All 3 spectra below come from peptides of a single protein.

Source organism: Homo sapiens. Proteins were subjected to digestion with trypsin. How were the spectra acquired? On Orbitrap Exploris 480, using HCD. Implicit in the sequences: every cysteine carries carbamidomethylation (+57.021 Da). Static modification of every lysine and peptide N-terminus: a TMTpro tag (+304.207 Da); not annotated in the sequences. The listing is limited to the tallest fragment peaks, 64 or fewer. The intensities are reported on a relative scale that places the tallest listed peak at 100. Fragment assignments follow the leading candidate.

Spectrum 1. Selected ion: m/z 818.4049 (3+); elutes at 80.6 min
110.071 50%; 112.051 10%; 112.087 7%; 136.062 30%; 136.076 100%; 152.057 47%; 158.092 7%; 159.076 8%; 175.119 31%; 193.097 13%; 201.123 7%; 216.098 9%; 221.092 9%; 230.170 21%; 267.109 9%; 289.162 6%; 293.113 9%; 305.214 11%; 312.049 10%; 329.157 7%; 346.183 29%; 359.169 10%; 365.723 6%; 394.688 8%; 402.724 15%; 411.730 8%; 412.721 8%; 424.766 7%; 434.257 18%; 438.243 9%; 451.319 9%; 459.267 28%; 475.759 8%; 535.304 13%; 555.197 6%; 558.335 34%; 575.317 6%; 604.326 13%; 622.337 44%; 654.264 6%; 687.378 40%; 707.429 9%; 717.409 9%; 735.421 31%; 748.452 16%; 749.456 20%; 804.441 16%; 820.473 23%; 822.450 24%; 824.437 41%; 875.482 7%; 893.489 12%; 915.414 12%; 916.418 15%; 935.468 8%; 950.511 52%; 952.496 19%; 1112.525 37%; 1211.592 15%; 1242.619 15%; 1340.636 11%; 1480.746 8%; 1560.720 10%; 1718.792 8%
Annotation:
ion	m/z
y1 +R	175.119
y3 +GG	289.162
y4 +G	346.183
y5 +L	459.267
y6 +V	558.335
y7 +E	687.378
y8 +H	824.437
y8^2+	412.721
y9 +Q	952.496
y10 +C	1112.525
y11 +V	1211.592
y12 +E	1340.636
y14 +GY	1560.720
y16 +SA	1718.792
b1 +E	434.257
b2 +T	535.304
b3 +S	622.337
b4 +I	735.421
b5 +S	822.450
b6 +A	893.489
b7 +G	950.511
b9 +YE	1242.619
y1-NH3	158.092
y4-NH3	329.157
y9-NH3	935.468
b3-H2O	604.326
b4-H2O	717.409
b5-H2O	804.441
b6-H2O	875.482
a4	707.429
internal SA	159.076
internal GY-CO	193.097
internal SI	201.123
internal SAG	216.098
internal GY	221.092
internal HE	267.109
internal YE	293.113
internal CQHE	555.197
Imm-H	110.071
Imm-R-NH3	112.087
Imm-Y	136.076
cleaved tag	305.214
Possible sequences:
* ETSISAGYEVCQHEVLGGGR 0.99

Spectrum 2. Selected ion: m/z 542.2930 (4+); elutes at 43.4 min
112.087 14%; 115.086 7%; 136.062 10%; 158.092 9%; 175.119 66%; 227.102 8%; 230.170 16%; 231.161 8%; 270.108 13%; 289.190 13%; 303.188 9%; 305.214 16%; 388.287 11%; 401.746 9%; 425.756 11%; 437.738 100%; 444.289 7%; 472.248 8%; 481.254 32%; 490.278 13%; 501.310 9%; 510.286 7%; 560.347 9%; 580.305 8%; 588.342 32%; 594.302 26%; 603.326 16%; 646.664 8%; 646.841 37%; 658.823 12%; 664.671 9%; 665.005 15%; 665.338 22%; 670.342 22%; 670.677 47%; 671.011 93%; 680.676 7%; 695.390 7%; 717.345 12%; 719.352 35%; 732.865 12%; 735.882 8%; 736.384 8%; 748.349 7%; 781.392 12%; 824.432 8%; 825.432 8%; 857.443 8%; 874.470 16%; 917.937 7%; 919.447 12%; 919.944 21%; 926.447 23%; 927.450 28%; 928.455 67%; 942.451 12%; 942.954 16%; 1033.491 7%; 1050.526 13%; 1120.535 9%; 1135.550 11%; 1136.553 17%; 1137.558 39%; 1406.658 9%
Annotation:
ion	m/z
y1 +R	175.119
y4^2+ +NKE	425.756
y5^2+ +E	490.278
y7^2+ +PE	603.326
y8^2+ +S	646.841
y10^2+ +GD	732.865
y11^2+ +P	781.392
b1^2+ +R	231.161
b3^2+ +GS	303.188
b6 +PGD	874.470
b6^2+	437.738
b7^2+ +S	481.254
b9^2+ +PE	594.302
b10^2+ +E	658.823
y1-NH3	158.092
b2-NH3	501.310
b3-NH3	588.342
b6-NH3	857.443
b7-H2O^2+	472.248
internal PGD	270.108
Imm-R-NH3	112.087
cleaved tag	305.214
Possible sequences:
* RGSPGDSPEENKER 0.90

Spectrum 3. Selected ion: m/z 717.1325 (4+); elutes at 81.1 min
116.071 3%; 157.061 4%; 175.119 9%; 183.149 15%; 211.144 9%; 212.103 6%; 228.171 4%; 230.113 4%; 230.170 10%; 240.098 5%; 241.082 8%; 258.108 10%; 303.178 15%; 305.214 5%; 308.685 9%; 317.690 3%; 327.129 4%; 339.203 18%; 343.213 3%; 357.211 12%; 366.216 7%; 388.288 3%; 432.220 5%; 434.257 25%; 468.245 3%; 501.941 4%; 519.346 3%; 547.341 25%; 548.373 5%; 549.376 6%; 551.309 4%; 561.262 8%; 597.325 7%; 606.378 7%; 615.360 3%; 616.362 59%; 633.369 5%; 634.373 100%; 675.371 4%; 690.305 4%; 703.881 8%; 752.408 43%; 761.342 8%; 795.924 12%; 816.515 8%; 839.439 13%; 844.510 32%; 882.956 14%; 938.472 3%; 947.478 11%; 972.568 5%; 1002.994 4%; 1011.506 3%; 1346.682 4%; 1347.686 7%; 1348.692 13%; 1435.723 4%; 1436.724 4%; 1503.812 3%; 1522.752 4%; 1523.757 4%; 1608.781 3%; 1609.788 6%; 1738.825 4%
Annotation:
ion	m/z
y1 +R	175.119
y2 +Q	303.178
y3 +E	432.220
y4 +E	561.262
y5 +E	690.305
y6 +A	761.342
y7^2+ +K	597.325
y9^2+ +GV	675.371
y10^2+ +G	703.881
y11 +P	1503.812
y11^2+	752.408
y11^3+	501.941
y12^2+ +S	795.924
y13^2+ +S	839.439
y14^2+ +S	882.956
y15^2+ +E	947.478
y16^2+ +Q	1011.506
b1 +E	434.257
b2 +L	547.341
b3 +S	634.373
b5 +PL	844.510
b6 +Q	972.568
y15-H2O^2+	938.472
y16-NH3^2+	1002.994
b3-H2O	616.362
a2	519.346
a3	606.378
a5	816.515
internal PL-CO	183.149
internal PL	211.144
internal PGG	212.103
internal QE-CO	230.113
internal QE-H2O	240.098
internal QE	258.108
internal PLQ	339.203
internal PLQE	468.245
cleaved tag	305.214
Possible sequences:
* ELSPLQESSSPGGVKAEEEQR 0.99

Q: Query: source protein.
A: Myosin light chain kinase 3 (MYLK3, Q32MK0).

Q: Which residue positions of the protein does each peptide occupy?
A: RGSPGDSPEENKER (150-163), ELSPLQESSSPGGVKAEEEQR (399-419), ETSISAGYEVCQHEVLGGGR (506-525).

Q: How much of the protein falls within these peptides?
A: 7% of the protein: 55 of 819 residues.